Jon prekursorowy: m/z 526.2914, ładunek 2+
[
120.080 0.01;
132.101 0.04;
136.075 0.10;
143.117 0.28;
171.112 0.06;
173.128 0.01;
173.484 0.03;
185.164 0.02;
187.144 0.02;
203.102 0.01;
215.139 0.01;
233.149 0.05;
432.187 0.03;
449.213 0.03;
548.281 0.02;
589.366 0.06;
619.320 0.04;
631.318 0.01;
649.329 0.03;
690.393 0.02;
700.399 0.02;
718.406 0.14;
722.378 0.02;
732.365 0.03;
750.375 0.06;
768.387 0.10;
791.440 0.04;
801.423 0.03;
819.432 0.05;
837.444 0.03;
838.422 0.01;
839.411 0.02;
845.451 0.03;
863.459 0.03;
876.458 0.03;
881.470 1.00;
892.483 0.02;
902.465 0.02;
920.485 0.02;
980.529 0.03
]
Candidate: AVYERVTTI
Confidence in the match: 99%
Runners-up: none found
Elemental formula: C47H78N12O15
Theoretical neutral mass: 1050.5710 Da
Bonds covered: 6 of 8
Protein's organism: Homo sapiens
Observed mass: 1050.568 Da
Order taken from the database: Y3-E4, V6-T7
Matched peaks: 132.101 y(1) | 233.149 y(2) | 589.366 y(5) | 881.470 y(7) | 980.529 y(8) | 171.112 b(2) | 619.320 b(5) | 819.432 b(7) | 920.485 b(8) | 215.139 y(2)-H2O | 863.459 y(7)-H2O | 801.423 b(7)-H2O | 902.465 b(8)-H2O | 143.117 a(2) | 791.440 a(7) | 892.483 a(8) | 203.102 int. TT | 449.213 int. YER | 548.281 int. VYER | 136.075 Y immonium

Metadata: Species sampled: Homo sapiens. No protease was added before measurement. Spectra from Orbitrap Fusion.